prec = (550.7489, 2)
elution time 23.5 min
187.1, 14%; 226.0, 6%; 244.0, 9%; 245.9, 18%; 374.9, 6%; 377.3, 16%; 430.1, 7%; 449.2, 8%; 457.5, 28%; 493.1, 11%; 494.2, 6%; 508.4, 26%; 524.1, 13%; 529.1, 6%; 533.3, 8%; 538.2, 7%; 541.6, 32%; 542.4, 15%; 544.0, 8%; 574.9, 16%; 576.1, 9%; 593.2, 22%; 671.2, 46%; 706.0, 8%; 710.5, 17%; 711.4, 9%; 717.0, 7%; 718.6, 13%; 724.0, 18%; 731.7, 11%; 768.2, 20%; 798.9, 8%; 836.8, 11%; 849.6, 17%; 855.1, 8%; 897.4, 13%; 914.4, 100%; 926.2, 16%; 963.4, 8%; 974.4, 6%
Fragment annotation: 245.9 [y2] | 377.3 [y3] | 508.4 [y4] | 671.2 [y5] | 914.4 [y7] | 187.1 [b2] | 430.1 [b4] | 593.2 [b5] | 855.1 [b7] | 926.2 [b8] | 897.4 [y7-NH3] | 541.6 [precursor-H2O 2+]
Putative peptide: SVDQYMMAR
Confidence in the match: high
Modifications: none
Molecular formula: C45H73N13O15S2
Theoretical neutral mass: 1099.4791 Da
Matched intensity: 51%
Backbone bonds with an ion: 6 of 8
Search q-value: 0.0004
Protein: Isoleucine--tRNA ligase (ileS, A0A2T5IR36)
Location: 674-682
Organism: Trichococcus patagoniensis

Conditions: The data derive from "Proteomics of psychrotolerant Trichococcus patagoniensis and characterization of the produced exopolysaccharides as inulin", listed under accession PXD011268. Source organism: Trichococcus patagoniensis. Enzymatic digestion was performed using trypsin. The mass spectrometer used was LTQ Orbitrap, with CID as the fragmentation method. Fragments were measured at unit resolution, so match them within 0.5 m/z.